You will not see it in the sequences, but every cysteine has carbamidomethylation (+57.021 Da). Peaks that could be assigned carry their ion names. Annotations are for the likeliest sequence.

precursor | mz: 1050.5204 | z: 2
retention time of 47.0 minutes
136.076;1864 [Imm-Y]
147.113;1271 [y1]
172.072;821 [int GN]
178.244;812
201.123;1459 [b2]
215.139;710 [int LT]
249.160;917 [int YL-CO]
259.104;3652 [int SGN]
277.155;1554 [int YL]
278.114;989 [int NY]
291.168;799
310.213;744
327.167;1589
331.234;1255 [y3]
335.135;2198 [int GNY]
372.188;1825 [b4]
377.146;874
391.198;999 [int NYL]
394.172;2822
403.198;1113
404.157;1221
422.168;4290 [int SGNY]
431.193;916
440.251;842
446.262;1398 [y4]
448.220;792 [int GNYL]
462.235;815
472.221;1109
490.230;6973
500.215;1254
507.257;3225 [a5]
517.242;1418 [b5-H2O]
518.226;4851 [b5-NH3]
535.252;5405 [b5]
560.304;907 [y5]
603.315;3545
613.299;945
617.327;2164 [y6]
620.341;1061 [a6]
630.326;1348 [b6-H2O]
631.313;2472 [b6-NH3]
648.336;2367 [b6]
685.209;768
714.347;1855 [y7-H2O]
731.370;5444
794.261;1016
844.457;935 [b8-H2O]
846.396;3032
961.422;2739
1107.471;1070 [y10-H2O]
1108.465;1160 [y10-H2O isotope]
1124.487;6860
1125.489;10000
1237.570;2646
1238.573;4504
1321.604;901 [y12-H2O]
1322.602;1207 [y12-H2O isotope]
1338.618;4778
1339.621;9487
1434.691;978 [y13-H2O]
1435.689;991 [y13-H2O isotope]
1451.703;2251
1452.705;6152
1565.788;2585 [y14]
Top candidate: ISGNYLLTIYDDDGNDAIK
P(correct): 0.90
Not ruled out: none found
Calculated mass: 2099.0059 Da
Error: +9.7 ppm
Intensity explained: 42%
Backbone bonds with an ion: 9 of 18
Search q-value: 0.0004
Neutral mass: 2099.026 Da

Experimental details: Taxonomy: Prevotella intermedia ATCC 25611 = DSM 20706. The sample: strain: ATCC 25611. Digestion enzyme: trypsin. MS/MS acquired on Orbitrap Fusion Lumos.